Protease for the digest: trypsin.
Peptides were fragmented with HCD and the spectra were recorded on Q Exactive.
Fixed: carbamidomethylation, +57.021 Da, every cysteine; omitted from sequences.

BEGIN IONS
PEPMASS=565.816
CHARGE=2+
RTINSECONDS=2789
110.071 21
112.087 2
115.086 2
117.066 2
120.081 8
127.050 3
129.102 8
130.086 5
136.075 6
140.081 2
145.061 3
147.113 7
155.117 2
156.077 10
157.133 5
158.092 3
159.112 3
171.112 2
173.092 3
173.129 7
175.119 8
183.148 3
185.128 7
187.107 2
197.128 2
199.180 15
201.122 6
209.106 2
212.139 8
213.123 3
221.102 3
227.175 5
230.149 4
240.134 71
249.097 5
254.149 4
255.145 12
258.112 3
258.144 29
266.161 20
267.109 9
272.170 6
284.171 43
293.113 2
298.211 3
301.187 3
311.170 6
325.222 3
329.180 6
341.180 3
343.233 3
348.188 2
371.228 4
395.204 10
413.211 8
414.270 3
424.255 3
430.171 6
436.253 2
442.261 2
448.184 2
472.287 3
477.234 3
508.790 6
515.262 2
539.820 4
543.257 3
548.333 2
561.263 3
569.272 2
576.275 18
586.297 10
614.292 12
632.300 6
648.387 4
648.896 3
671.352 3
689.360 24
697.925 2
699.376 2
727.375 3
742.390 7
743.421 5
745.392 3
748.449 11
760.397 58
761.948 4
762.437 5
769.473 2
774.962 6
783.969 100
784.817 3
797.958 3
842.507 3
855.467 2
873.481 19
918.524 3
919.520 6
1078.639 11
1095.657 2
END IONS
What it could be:
1) GSLIALYEHK, confident
Intensity explained: 57%
Bond coverage: 8 of 9
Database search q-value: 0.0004
Fragment annotation:
147.113  y1
284.171  y2
413.211  y3
576.275  y4
689.360  y5
760.397  y6
873.481  y7
145.061  b2
258.144  b3
371.228  b4
442.261  b5
129.102  y1-H2O
130.086  y1-NH3
266.161  y2-H2O
395.204  y3-H2O
671.352  y5-H2O
742.390  y6-H2O
855.467  y7-H2O
127.050  b2-H2O
240.134  b3-H2O
424.255  b5-H2O
117.066  a2
230.149  a3
343.233  a4
414.270  a5
157.133  int. IA-CO
173.129  int. SL-CO
185.128  int. IA
199.180  int. LI-CO
201.122  int. SL
227.175  int. LI
249.097  int. EH-H2O
267.109  int. EH
293.113  int. YE
298.211  int. LIA
348.188  int. ALY
430.171  int. YEH
477.234  int. ALYE
543.257  int. LYEH
110.071  imm(H)
136.075  imm(Y)